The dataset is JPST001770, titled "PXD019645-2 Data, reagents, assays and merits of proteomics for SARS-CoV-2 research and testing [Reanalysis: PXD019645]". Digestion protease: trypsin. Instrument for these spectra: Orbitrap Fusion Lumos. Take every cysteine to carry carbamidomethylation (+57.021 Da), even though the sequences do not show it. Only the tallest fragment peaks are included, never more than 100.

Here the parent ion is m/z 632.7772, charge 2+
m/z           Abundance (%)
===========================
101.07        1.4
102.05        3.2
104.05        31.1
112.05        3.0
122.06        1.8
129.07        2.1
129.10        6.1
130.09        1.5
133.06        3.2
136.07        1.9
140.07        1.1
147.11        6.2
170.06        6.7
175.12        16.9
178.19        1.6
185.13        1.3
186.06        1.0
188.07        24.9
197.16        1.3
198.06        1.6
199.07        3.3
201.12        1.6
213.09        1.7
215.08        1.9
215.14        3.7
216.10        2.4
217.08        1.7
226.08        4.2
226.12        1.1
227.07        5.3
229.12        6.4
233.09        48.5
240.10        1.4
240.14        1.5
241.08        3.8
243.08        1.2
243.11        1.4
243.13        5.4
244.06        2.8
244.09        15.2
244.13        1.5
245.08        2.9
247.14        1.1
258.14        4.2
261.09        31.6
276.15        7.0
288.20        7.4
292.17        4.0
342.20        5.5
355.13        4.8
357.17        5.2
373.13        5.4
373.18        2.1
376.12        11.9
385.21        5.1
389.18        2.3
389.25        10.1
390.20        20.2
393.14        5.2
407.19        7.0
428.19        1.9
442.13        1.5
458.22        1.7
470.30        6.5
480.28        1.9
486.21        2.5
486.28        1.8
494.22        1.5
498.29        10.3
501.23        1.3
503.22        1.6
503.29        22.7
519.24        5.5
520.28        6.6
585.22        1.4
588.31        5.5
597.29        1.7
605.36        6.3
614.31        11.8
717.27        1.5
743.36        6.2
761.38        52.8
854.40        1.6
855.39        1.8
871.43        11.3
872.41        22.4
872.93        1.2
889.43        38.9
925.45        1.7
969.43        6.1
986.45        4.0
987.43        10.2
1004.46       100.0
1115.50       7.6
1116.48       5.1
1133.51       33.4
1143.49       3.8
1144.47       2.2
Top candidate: MEDQEENTLR (near certain)
Mods: none; Chemical formula: C49H81N15O22S; Theoretical neutral mass: 1263.5401 Da; Explained intensity: 65%; Backbone bonds with an ion: 8 of 9; Residues whose order the peaks leave open: none
Identified fragments:
ion	m/z
y8	1004.46
y6	761.38
a2	233.09
y7	889.43
y9	1133.51
b2	261.09
Imm-M	104.05
y4	503.29
y7-NH3	872.41
y1	175.12
int(DQ)	244.09
b3	376.12
y7-H2O	871.43
y8-NH3	987.43
y3	389.25
y9-H2O	1115.50
y2	288.20
y6-H2O	743.36
int(ED-H2O)	227.07
y9-NH3	1116.48
y8-H2O	986.45
int(TL)	215.14
Imm-E	102.05
int(ED)	245.08
int(NT)	216.10
int(ENTL)	458.22
int(ED-CO)	217.08
y8-NH3++	494.22
Imm-Q	101.07
b2-H2O	243.08